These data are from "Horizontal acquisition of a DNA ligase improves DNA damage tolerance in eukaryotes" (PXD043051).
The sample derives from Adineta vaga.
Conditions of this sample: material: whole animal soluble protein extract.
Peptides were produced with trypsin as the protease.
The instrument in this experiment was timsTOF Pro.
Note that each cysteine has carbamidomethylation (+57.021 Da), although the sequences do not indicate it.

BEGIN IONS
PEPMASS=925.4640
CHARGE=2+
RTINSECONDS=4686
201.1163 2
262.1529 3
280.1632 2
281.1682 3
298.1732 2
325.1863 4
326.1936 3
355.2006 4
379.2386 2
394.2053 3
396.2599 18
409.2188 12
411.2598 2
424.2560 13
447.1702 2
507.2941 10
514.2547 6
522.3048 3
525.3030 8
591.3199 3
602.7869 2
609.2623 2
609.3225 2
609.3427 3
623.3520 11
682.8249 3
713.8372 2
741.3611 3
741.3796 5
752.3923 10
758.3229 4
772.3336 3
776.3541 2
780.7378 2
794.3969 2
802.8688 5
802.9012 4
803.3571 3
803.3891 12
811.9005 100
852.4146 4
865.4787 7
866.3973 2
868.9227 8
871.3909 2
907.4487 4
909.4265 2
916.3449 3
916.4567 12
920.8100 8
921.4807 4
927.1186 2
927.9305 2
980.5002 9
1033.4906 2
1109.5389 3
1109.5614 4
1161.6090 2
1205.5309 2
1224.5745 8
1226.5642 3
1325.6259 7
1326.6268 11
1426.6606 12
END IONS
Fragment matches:
262.15	y2+
325.19	b3+
396.26	a4+
409.22	y3+
424.26	b4+
447.17	internal TTDE
507.29	b5-H2O+
514.25	internal PVTTD
522.30	y4+
525.30	b5+
609.32	b6-NH3+
623.35	y5+
713.84	y12++
741.38	b7+
752.39	y6+
802.90	y14-H2O++
803.39	y14-NH3++
811.90	y14++
852.41	b8-H2O+
865.48	y7+
868.92	y15++
916.46	precursor-H2O++
980.50	y8+
1109.54	y9+
1224.57	y10+
1325.63	y11+
1426.66	y12+
Possible peptides:
1) LNPVTTDEDLETIFSR, probability 99%
Molecular formula: C80H128N20O30; Calculated monoisotopic mass: 1848.9105 Da; Precursor error: +1.6 ppm; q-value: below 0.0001; Observed mass: 1848.913 Da